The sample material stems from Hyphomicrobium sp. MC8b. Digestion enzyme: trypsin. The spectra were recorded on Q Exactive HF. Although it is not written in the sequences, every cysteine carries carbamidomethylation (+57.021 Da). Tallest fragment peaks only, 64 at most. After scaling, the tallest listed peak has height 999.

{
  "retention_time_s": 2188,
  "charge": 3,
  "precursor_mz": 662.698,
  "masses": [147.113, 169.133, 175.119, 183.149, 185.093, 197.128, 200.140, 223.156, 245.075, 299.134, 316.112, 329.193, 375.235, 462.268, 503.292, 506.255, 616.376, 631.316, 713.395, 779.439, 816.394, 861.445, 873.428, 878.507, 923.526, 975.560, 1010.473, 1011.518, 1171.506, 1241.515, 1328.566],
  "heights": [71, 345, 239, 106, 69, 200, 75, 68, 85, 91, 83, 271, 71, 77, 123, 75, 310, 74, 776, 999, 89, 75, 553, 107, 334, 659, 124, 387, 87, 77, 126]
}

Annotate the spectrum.
779.439: y6
713.395: b6
975.560: y8
1011.518: b9
169.133: internal PV-CO
616.376: y5
175.119: y1
197.128: internal PV
503.292: y4
878.507: y7
299.134: internal PSN
316.112: internal EAD
375.235: y3
185.093: internal PS

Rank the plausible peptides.
RKIEADPSNPVYLQTVR
ID confidence: confident, 99%
Runners-up: none found

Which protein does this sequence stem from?
Two-component system, OmpR family, phosphate regulon response regulator OmpR (SAMN04488557_0783, A0A1I7MYQ8, Hyphomicrobium facile), residues 209 to 225; the same sequence is also encoded elsewhere (other genes: 1).